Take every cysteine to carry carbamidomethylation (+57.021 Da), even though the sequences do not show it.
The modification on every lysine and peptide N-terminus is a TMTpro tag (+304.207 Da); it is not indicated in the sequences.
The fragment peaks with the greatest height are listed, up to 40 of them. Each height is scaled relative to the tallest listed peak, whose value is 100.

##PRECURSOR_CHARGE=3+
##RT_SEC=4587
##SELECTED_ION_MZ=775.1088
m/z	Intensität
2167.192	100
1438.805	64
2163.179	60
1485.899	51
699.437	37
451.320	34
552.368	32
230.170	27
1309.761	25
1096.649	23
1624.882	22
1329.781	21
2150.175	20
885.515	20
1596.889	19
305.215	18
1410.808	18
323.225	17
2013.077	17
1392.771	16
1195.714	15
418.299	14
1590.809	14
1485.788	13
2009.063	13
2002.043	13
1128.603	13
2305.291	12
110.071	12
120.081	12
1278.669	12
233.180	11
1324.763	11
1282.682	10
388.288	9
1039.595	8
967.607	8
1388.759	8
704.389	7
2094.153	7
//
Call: TKEEVNEWFTK
Confidence: almost certain
PTMs: only the fixed ones | Molecular formula: C88[13C]21H170N18[15N]6O30 | Theoretical neutral mass: 2322.3041 Da | Precursor mass error: +0.2 ppm | Bonds covered: 8 of 10 | Measured neutral mass: 2322.305 Da | Order not shown by the fragments: T1-E3
Peak assignments: 451.320 (y1), 552.368 (y2), 699.437 (y3), 885.515 (y4), 1128.603 (y6), 967.607 (b3), 1096.649 (b4), 1195.714 (b5), 1309.761 (b6), 1438.805 (b7), 1624.882 (b8), 1410.808 (a7), 1596.889 (a8), 120.081 (imm. F), 305.215 (whole tag)

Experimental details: This sample is of Rattus norvegicus origin. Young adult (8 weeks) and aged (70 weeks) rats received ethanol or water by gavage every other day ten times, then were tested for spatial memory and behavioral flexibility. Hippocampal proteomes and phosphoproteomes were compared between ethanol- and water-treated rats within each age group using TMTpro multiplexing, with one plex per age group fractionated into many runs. The sample: material: hippocampus; time: young adult (8 weeks old at start); tmt mix: ethanol gavage and water gavage rats; fraction: 7. Protease: trypsin. Instrument: Q Exactive HF.